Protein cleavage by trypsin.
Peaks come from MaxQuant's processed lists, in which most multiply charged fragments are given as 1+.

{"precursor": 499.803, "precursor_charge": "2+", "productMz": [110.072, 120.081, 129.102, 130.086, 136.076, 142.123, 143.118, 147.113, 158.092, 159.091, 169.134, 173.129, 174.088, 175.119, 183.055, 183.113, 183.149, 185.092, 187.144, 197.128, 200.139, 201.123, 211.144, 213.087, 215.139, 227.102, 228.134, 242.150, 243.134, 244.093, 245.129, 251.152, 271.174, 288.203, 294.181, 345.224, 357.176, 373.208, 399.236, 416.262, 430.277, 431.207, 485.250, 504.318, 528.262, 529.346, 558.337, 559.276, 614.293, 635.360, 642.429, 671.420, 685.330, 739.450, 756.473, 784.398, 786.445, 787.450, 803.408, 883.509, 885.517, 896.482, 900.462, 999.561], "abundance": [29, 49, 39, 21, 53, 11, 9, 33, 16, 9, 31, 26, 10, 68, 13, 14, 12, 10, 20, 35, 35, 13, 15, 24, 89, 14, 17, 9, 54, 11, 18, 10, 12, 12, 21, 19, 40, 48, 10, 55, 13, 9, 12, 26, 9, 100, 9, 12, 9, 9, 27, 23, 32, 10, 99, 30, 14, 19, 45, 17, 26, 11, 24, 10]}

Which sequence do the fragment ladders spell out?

The precursor at m/z 499.803, charge 2+, has a neutral mass of 997.591 Da.

Stepping through the y ions from the C-terminus, beginning from water plus a proton (19.018):
y1 175.119: +156.101 = R
y2 288.203: +113.084 = L/I
y3 345.224: +57.021 = G
y4 416.262: +71.038 = A
y5 529.346: +113.084 = L/I
y6 642.429: +113.083 = L/I
y7 756.473: +114.044 = N
y8 885.517: +129.044 = E
Subtracting the last y ion from MH+: 113.08 = L/I

Start at 1.007 (a proton) and follow the b series from the N-terminus:
b2 243.134: +242.127 = a gap, perhaps E + L/I, or K + N
b3 357.176: +114.042 = N

LENIIAGLR is the matched peptide, and its calculated mass is 997.592 Da. Telling L from I takes more than these masses.

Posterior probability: 99%
Identified fragments:
y1-NH3: 158.09
y1: 175.12
a2: 215.14
int IAG: 242.15
b2: 243.13
y2-NH3: 271.17
y2: 288.20
y3: 345.22
b3: 357.18
y4-NH3: 399.24
y4: 416.26
y5: 529.35
y6: 642.43
y7-NH3: 739.45
y7: 756.47
y8: 885.52